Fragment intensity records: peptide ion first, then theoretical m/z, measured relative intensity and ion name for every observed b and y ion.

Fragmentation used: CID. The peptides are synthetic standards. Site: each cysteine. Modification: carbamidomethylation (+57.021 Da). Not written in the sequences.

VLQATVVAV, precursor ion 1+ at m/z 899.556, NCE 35
341.22 2 b3
387.26 1 y4
412.26 2 b4
488.31 1 y5
513.30 5 b5
559.34 2 y6
612.37 45 b6
687.40 3 y7
711.44 69 b7
782.48 100 b8
800.49 11 y8

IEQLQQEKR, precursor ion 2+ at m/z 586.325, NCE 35
175.12 13 y1
243.13 20 b2
303.21 82 y2
344.69 2 y5(2+)
371.19 44 b3
401.23 3 y6(2+)
432.26 22 y3
465.26 100 y7(2+)
484.28 18 b4
499.27 9 b8(2+)
529.78 64 y8(2+)
560.32 65 y4
612.34 11 b5
688.37 78 y5
740.39 11 b6
801.46 65 y6
869.44 35 b7
929.52 51 y7
997.53 8 b8
1058.56 5 y8

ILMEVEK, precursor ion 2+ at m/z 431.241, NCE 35
147.11 1 y1
227.18 27 b2
276.16 1 y2
318.16 1 y5(2+)
358.22 1 b3
374.70 1 y6(2+)
375.22 2 y3
487.26 1 b4
504.27 4 y4
586.33 1 b5
635.31 100 y5
715.37 2 b6
748.39 11 y6

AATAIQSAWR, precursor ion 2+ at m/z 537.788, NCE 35
175.12 8 y1
244.13 9 b3
315.17 19 b4
324.17 1 y5(2+)
361.20 49 y2
380.71 5 y6(2+)
416.23 2 y7(2+)
428.25 45 b5
432.24 24 y3
466.75 75 y8(2+)
502.27 5 y9(2+)
519.27 74 y4
556.31 27 b6
643.34 14 b7
647.33 100 y5
714.38 29 b8
760.41 52 y6
831.45 22 y7
900.46 16 b9
932.49 11 y8
1003.53 1 y9

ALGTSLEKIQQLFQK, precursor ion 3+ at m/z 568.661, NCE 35
185.13 4 b2
242.15 1 b3
268.17 1 y4(2+)
275.17 1 y2
332.19 1 y5(2+)
343.20 2 b4
396.22 1 y6(2+)
400.73 1 b8(2+)
422.24 1 y3
430.23 1 b5
452.77 1 y7(2+)
457.27 1 b9(2+)
516.81 1 y8(2+)
521.30 1 b10(2+)
535.32 1 y4
543.31 1 b6
581.33 5 y9(2+)
585.33 1 b11(2+)
637.88 8 y10(2+)
641.87 1 b12(2+)
663.38 2 y5
672.36 1 b7
681.39 17 y11(2+)
715.41 1 b13(2+)
731.92 6 y12(2+)
760.43 100 y13(2+)
779.44 2 b14(2+)
791.44 1 y6
800.45 1 b8
816.97 1 y14(2+)
904.53 1 y7
913.54 1 b9
1032.62 1 y8
1041.59 1 b10
1161.66 1 y9
1429.80 1 b13

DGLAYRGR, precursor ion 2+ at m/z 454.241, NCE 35
173.06 1 b2
175.12 1 y1
232.14 1 y2
276.16 1 y4(2+)
286.14 1 b3
311.67 2 y5(2+)
357.18 1 b4
367.19 1 b7(2+)
368.22 1 y6(2+)
388.24 2 y3
396.73 100 y7(2+)
520.24 1 b5
551.30 1 y4
622.34 1 y5
676.34 1 b6
733.36 1 b7
735.43 1 y6

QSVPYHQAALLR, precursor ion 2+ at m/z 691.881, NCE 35
216.10 3 b2
288.20 4 y2
315.17 14 b3
336.21 1 y6(2+)
401.29 5 y3
404.74 9 y7(2+)
456.22 2 b8(2+)
472.32 7 y4
486.27 3 y8(2+)
491.74 8 b9(2+)
534.80 73 y9(2+)
543.36 13 y5
548.28 1 b10(2+)
575.28 3 b5
584.34 24 y10(2+)
627.85 18 y11(2+)
671.42 19 y6
712.34 4 b6
808.48 18 y7
840.40 2 b7
911.44 3 b8
971.54 7 y8
982.47 1 b9
1068.59 100 y9
1095.56 3 b10
1167.66 4 y10
1208.64 7 b11
1254.70 1 y11

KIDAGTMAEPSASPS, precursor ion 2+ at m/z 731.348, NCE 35
242.19 2 b2
290.13 3 y3
357.21 2 b3
359.18 1 b7(2+)
361.17 3 y4
428.25 1 b4
448.20 1 y5
459.22 1 b9(2+)
485.27 1 b5
545.26 35 y6
551.27 4 b11(2+)
586.32 6 b6
630.30 13 b13(2+)
674.30 10 y7
678.83 100 b14(2+)
717.36 9 b7
745.34 2 y8
788.40 8 b8
876.38 5 y9
917.44 33 b9
977.42 2 y10
1014.49 1 b10
1034.45 1 y11
1101.52 3 b11
1105.48 1 y12
1172.56 14 b12
1220.51 8 y13
1259.59 44 b13
1333.59 2 y14

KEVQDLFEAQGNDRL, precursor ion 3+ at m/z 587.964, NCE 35
179.11 1 b3(2+)
202.12 1 y3(2+)
243.14 11 b4(2+)
258.14 7 b2
259.14 4 y4(2+)
288.20 9 y2
351.68 16 y6(2+)
357.20 15 b6(2+)
357.21 15 b3
387.20 22 y7(2+)
403.23 14 y3
430.73 9 b7(2+)
451.72 22 y8(2+)
485.27 22 b4
495.25 27 b8(2+)
517.27 37 y4
525.25 20 y9(2+)
530.77 96 b9(2+)
574.29 100 y5
581.80 6 y10(2+)
594.80 8 b10(2+)
600.30 13 b5
623.31 20 b11(2+)
639.31 6 y11(2+)
680.33 14 b12(2+)
702.35 41 y6
703.34 20 y12(2+)
713.38 26 b6
752.87 11 y13(2+)
773.39 20 y7
815.89 93 b14(2+)
817.39 54 y14(2+)
860.45 21 b7
902.43 12 y8
989.49 23 b8
1049.50 2 y9
1060.53 18 b9
1188.59 1 b10

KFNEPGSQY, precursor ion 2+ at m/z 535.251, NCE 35
182.08 15 y1
260.13 1 b4(2+)
276.17 2 b2
308.66 1 b5(2+)
310.14 6 y2
337.17 1 b6(2+)
380.68 4 b7(2+)
390.21 10 b3
397.17 2 y3
444.71 10 b8(2+)
454.19 1 y4
519.26 93 b4
551.25 100 y5
616.31 1 b5
673.33 3 b6
680.29 7 y6
760.36 13 b7
794.33 3 y7
888.42 40 b8
941.40 1 y8

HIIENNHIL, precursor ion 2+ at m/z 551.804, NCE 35
245.19 3 y2
247.14 1 b4(2+)
251.15 16 b2
304.16 2 b5(2+)
361.19 1 b6(2+)
364.23 4 b3
370.19 1 y6(2+)
382.24 2 y3
429.71 54 b7(2+)
483.27 2 y8(2+)
486.26 100 b8(2+)
493.28 5 b4
496.29 7 y4
607.32 1 b5
610.33 3 y5
721.36 8 b6
739.37 4 y6
852.46 28 y7
858.42 9 b7
965.54 3 y8
971.51 1 b8

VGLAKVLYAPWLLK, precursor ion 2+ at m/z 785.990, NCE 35
260.20 7 y2
270.18 4 b3
341.22 23 b4
341.24 23 b7(2+)
373.28 7 y3
458.29 1 b9(2+)
469.31 40 b5
502.30 4 y8(2+)
559.36 8 y4
568.38 52 b6
615.88 16 y10(2+)
651.40 29 y11(2+)
656.39 72 b12(2+)
656.41 72 y5
681.47 57 b7
707.94 19 y12(2+)
727.45 59 y6
736.46 23 y13(2+)
844.53 64 b8
890.51 83 y7
915.57 49 b9
1003.60 100 y8
1012.62 5 b10
1102.67 92 y9
1198.70 11 b11
1230.76 16 y10
1301.80 11 y11
1311.78 19 b12
1424.87 16 b13
1471.90 1 y13

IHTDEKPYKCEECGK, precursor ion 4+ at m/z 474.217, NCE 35
147.11 1 y1
204.13 1 y2
234.12 3 b4(2+)
242.13 1 b6(3+)
247.11 1 y4(2+)
251.15 14 b2
274.48 1 b7(3+)
304.13 1 y7(3+)
352.20 1 b3
358.48 1 y8(3+)
362.68 1 b6(2+)
364.16 3 y3
371.53 1 b9(3+)
390.84 13 y9(3+)
391.64 6 y6(2+)
411.21 1 b7(2+)
424.87 1 b10(3+)
433.53 4 y10(3+)
455.69 4 y7(2+)
467.22 31 b4
467.89 7 b11(3+)
476.55 1 y11(3+)
493.21 3 y4
510.90 1 b12(3+)
514.89 1 y12(3+)
537.22 5 y8(2+)
548.57 15 y13(3+)
556.79 1 b9(2+)
564.24 1 b13(3+)
583.25 2 b14(3+)
585.75 100 y9(2+)
596.27 5 b5
622.25 3 y5
636.81 1 b10(2+)
649.80 1 y10(2+)
714.32 2 y11(2+)
724.36 1 b6
765.85 1 b12(2+)
771.83 1 y12(2+)
782.28 3 y6
821.42 1 b7
822.36 1 y13(2+)
910.38 2 y7
984.48 1 b8
1073.44 1 y8
1170.49 1 y9